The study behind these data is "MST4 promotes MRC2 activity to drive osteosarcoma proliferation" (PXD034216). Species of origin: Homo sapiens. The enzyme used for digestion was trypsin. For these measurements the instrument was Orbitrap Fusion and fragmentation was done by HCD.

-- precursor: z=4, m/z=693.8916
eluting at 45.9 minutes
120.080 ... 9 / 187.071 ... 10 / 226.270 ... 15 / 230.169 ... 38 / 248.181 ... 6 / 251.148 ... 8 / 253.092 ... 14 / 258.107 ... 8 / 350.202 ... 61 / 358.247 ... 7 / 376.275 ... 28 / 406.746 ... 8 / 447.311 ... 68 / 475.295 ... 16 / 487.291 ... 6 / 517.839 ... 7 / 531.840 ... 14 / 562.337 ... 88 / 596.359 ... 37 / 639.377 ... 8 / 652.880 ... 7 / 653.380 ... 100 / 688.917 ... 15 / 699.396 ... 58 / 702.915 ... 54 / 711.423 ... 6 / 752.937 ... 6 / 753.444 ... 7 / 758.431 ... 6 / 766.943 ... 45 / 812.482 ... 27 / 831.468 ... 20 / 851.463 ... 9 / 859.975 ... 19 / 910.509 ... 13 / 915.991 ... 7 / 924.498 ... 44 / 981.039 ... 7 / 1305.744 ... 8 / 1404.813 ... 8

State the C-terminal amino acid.
It is lysine (K).

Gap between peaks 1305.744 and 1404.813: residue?
The distance between the peaks is 99.069, which fits the residue mass of valine (V), 99.068.

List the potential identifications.
* [TMT6plex]-K[TMT6plex]QFSLENVQEGEILHDAK[TMT6plex]: 99%

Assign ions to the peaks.
376.275 y1+
447.311 y2+
562.337 y3+
699.396 y4+
350.202 y4++
812.482 y5+
406.746 y5++
358.247 b2++
475.295 b4++
531.840 b5++
596.359 b6++
1305.744 b7+
653.380 b7++
1404.813 b8+
702.915 b8++
766.943 b9++
831.468 b10++
859.975 b11++
924.498 b12++
981.039 b13++
758.431 b9-NH3++
851.463 b11-NH3++
915.991 b12-NH3++
187.071 internal EG
251.148 internal LH
253.092 internal HD
258.107 internal QE
120.080 imm F
230.169 whole tag